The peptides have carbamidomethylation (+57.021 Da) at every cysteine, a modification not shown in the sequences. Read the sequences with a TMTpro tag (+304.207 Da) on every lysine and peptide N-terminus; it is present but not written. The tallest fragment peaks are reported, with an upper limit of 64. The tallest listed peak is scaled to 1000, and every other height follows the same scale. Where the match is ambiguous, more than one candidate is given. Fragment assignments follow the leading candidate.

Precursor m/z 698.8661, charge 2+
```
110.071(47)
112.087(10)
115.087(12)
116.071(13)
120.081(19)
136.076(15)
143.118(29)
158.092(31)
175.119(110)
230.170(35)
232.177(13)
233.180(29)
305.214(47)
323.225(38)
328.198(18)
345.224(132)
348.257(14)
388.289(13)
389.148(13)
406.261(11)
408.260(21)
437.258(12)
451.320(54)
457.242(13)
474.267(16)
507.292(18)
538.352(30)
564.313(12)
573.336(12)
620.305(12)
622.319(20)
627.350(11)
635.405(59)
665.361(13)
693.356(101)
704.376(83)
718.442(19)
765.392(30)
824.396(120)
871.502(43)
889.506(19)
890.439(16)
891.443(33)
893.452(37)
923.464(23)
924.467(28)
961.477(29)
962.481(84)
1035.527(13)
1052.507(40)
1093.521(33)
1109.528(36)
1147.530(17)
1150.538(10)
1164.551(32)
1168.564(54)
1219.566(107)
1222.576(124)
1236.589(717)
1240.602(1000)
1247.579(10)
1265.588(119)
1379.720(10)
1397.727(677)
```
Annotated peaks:
112.087 → imm(R-17)
158.092 → y1-17
175.119 → y1
305.214 → tag ion
328.198 → y3-17
345.224 → y3
408.260 → a1
457.242 → y4-17
474.267 → y4
507.292 → b2
564.313 → b3
573.336 → y5
665.361 → a4
693.356 → b4
704.376 → y6
824.396 → b5
890.439 → y8
923.464 → b6
961.477 → y9
1052.507 → b7
1109.528 → b8
Assignment: MAGEMVEGLR (0.99)
Mods: only the fixed ones
Calculated mass: 1395.7175 Da
Precursor mass error: +0.1 ppm
Source protein: Fractalkine (Cx3cl1, O55145)
Taxon: Rattus norvegicus
Residues whose order the peaks leave open: none

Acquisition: Organism(s): Rattus norvegicus. Conditions of this sample: material: hippocampus; time: aged (70 weeks old at start); tmt mix: ethanol gavage and water gavage rats; fraction: 21. Protease for the digest: trypsin. The instrument in this experiment was Q Exactive HF.